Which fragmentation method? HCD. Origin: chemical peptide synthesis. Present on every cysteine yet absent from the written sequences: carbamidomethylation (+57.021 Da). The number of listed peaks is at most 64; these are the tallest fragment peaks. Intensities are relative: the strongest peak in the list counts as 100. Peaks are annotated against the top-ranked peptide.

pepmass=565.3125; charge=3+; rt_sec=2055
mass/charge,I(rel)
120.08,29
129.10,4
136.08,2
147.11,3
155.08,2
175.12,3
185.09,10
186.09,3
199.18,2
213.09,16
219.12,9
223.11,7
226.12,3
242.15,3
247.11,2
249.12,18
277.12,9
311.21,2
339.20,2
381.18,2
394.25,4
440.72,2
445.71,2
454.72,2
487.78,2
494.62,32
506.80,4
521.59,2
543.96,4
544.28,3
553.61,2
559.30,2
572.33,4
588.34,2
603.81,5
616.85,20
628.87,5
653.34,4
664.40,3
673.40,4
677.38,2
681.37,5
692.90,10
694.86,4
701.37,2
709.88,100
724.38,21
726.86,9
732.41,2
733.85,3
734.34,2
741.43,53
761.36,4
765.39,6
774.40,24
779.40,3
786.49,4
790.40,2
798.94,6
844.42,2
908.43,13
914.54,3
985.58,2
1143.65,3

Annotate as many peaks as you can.
y1 147.11, y5 673.40, y6 786.49, y7 914.54, y8 985.58, y10 1143.65, y10^2 572.33, y11^2 628.87, y13^2 692.90, y14^2 741.43, y14^3 494.62, y15^2 798.94, b2 213.09, y1-H2O 129.10, y14-H2O^2 732.41, a2 185.09, internal-PGA 226.12, internal-GAL 242.15, internal-PGAL 339.20

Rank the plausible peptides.
1. PDPGALSAAQLEQLRK (0.99)